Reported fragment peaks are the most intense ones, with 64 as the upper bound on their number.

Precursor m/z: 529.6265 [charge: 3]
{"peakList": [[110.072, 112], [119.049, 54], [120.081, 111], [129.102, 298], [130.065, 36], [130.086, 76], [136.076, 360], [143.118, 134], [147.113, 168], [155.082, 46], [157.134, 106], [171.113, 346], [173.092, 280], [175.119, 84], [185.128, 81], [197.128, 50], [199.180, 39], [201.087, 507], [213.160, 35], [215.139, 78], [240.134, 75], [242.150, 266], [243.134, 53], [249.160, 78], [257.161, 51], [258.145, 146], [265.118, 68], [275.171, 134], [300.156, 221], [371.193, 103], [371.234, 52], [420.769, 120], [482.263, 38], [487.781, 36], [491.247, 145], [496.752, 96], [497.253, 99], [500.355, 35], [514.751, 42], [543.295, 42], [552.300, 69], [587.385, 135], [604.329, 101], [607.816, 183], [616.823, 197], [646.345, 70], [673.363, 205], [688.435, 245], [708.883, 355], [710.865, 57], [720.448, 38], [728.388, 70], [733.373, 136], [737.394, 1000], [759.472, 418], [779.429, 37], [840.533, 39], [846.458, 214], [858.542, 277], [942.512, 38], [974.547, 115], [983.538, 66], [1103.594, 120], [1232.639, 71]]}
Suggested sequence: IGAIEEKLELSEQK
Probability: 99%
Alternatives: none close
Calculated monoisotopic mass: 1585.8563 Da | Error: +0.9 ppm | Intensity explained: 55% | Bonds covered: 12 of 13 | Taxon: Drosophila melanogaster
Ions assigned: 737.394 is y13++, 708.883 is y12++, 171.113 is b2, 129.102 is y1-H2O, 242.150 is b3, 846.458 is y7, 673.363 is y11++, 616.823 is y10++, 607.816 is y10-H2O++, 147.113 is y1, 258.145 is y2-NH3, 491.247 is y4, 733.373 is y6, 275.171 is y2, 143.118 is a2, 1103.594 is y9, 974.547 is y8, 157.134 is int AI-CO, 604.329 is y5, 185.128 is int AI, 215.139 is int IE-CO, 130.086 is y1-NH3, 1232.639 is y10, 728.388 is y13-H2O++, 552.300 is y9++, 983.538 is b9, 243.134 is int IE, 257.161 is y2-H2O, 543.295 is y9-H2O++, 487.781 is y8++
Another precursor seems to contribute: AEVATSIVLR, 2+, precursor 529.81. Ions: 175.119 is y1, 201.087 is b2, 300.156 is b3, 371.193 is b4, 500.355 is y4, 587.385 is y5, 688.435 is y6, 759.472 is y7, 858.542 is y8

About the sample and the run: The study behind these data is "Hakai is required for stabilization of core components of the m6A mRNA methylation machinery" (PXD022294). Sample organism: Drosophila melanogaster. Experimental condition: strain: S2R+; material: cells; genotype: control knockdown (lacZ dsRNA). Proteolytic enzyme: trypsin. The fragmentation method was HCD, and the measurements were made on Q Exactive Plus.